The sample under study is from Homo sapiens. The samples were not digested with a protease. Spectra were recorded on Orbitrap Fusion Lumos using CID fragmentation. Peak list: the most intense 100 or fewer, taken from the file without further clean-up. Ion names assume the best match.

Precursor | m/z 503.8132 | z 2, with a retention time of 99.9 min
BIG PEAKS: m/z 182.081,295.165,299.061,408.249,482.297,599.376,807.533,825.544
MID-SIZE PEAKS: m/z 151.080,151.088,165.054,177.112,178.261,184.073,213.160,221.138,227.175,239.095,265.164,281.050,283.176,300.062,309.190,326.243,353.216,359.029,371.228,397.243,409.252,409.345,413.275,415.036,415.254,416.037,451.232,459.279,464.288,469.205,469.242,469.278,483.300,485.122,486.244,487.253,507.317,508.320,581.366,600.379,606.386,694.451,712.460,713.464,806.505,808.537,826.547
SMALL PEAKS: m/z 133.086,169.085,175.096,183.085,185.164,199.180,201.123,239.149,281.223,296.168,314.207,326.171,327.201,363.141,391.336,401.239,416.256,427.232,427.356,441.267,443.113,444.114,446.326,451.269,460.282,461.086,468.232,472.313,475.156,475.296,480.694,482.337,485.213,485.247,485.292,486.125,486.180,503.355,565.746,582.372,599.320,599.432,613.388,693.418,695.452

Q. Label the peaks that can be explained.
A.
b6: 599.376
y3: 408.249
b5-H2O: 482.297
b8: 825.544
y2: 295.165
y1: 182.081
b8-H2O: 807.533
b8 iso1: 826.547
b6 iso1: 600.379
b7: 712.460
y3 iso1: 409.252
b8-H2O iso1: 808.537
internal LLSV: 413.275
b6-H2O: 581.366
b5-H2O iso1: 483.300
internal VLL: 326.243
b7-H2O: 694.451
y4: 507.317
internal LL: 227.175
internal VL: 213.160
y7: 806.505
y4 iso1: 508.320
b7 iso1: 713.464
y5: 606.386
y2 iso1: 296.168
y6: 693.418
internal VL-CO: 185.164
b4: 401.239
b6-H2O iso1: 582.372
y1 iso1: 183.085
b3: 314.207
internal LL-CO: 199.180
b7-H2O iso1: 695.452
b2: 201.123

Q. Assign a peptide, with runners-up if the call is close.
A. SLLSVVLLY - 99%